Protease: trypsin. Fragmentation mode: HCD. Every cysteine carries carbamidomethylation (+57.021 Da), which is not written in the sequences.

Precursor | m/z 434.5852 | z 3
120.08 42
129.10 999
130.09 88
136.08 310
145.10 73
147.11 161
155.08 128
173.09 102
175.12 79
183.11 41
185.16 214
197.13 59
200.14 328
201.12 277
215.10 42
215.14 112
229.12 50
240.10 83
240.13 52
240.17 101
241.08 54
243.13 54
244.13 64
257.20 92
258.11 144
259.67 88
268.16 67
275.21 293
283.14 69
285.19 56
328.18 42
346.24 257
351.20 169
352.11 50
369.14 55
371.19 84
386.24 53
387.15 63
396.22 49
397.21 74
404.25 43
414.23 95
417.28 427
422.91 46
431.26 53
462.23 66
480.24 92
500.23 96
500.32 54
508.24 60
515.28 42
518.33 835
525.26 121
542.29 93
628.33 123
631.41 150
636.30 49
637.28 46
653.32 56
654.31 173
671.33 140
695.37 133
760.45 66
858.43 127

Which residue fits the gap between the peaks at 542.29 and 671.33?
The residue mass of glutamate (E) is 129.04, which matches the gap of 129.04.

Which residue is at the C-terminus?
The residue is lysine (K).

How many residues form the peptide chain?
Residues: 11.

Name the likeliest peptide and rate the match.
(carb)-KIEQELTAAKK
Assignment confidence: high

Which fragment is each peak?
| m/z | ion |
|---|---|
| 129.10 | y1-H2O+ |
| 130.09 | y1-NH3+ |
| 145.10 | int. TA-CO |
| 147.11 | y1+ |
| 155.08 | int. TA-H2O |
| 173.09 | int. TA |
| 197.13 | int. LT-H2O |
| 200.14 | int. AK |
| 215.14 | int. LT |
| 240.10 | int. EQ-H2O |
| 243.13 | int. IE |
| 244.13 | int. TAA |
| 257.20 | a2+ |
| 258.11 | int. EQ |
| 259.67 | y5++ |
| 268.16 | b2-NH3+ |
| 275.21 | y2+ |
| 285.19 | b2+ |
| 346.24 | y3+ |
| 369.14 | int. EQE-H2O |
| 371.19 | int. IEQ |
| 386.24 | a3+ |
| 387.15 | int. EQE |
| 396.22 | b3-H2O+ |
| 397.21 | b3-NH3+ |
| 414.23 | b3+ |
| 417.28 | y4+ |
| 500.23 | int. IEQE |
| 500.32 | y5-H2O+ |
| 518.33 | y5+ |
| 525.26 | b4-NH3+ |
| 542.29 | b4+ |
| 631.41 | y6+ |
| 653.32 | b5-H2O+ |
| 654.31 | b5-NH3+ |
| 671.33 | b5+ |
| 760.45 | y7+ |

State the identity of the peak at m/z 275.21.
The ion observed at m/z 275.21 is y2+. It represents the last 2 residues (KK), charge 1+.

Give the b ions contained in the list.
b2, b3, b4 and b5.

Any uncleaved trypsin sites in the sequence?
No cut occurred after K1 and K10, so the count is 2.